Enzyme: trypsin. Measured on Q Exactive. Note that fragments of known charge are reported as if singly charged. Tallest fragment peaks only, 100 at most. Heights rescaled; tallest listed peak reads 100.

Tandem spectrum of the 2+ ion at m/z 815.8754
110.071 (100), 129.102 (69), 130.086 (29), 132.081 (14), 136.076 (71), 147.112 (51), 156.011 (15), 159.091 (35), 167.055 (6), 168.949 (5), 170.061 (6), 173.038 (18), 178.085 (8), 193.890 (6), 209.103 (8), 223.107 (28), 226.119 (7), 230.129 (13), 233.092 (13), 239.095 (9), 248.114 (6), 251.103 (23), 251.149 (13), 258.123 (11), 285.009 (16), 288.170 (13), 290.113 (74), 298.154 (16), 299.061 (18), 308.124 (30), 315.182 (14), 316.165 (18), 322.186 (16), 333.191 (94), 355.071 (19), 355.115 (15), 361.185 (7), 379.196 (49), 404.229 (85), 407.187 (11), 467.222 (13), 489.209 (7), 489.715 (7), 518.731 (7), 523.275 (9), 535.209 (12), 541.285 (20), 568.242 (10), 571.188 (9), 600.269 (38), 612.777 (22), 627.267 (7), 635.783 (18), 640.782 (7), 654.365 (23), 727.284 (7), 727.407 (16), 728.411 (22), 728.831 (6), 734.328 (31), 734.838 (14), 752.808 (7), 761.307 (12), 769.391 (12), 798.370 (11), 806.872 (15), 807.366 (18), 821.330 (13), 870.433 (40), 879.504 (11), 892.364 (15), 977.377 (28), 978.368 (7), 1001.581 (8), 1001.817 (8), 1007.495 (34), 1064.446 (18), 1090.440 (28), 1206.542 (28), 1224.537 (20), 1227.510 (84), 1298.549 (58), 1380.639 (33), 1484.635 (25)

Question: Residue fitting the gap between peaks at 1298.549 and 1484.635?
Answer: The gap is 186.086, which matches tryptophan (W), residue mass 186.079.

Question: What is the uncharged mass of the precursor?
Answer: Take the m/z, subtract 1.00728, multiply what remains by 2, and you get 1629.736 Da.

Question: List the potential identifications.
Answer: YSGVC[Carbamidomethyl]H[Carbamidomethyl]TDLHAWK, probability 90%

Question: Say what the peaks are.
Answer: 110.071 immonium H; 333.191 y2; 404.229 y3; 1227.510 b10; 290.113 b3-H2O; 136.076 immonium Y; 129.102 y1-H2O; 1298.549 b11; 147.112 y1; 379.196 a4; 870.433 y7; 159.091 immonium W; 1380.639 y11; 734.328 y12++; 308.124 b3; 130.086 y1-NH3; 1090.440 b9; 223.107 a2; 1206.542 y9-H2O; 977.377 b8; 1484.635 b12; 654.365 y5; 251.103 b2; 612.777 y9++; 1224.537 y9; 541.285 y4; 316.165 y2-NH3; 807.366 precursor-NH3++; 322.186 int. LHA; 806.872 precursor-H2O++; 355.115 int. C[Carbamidomethyl]H[Carbamidomethyl]; 315.182 y2-H2O; 233.092 b2-H2O; 251.149 int. LH; 230.129 int. AW-CO; 467.222 int. TDLH; 769.391 y6; 761.307 b6; 258.123 int. AW; 407.187 b4; 523.275 y4-H2O; 571.188 int. C[Carbamidomethyl]H[Carbamidomethyl]TD; 209.103 int. HA; 640.782 b11-H2O++

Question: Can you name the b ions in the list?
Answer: b2, b3, b4, b6, b8, b9, b10, b11 and b12.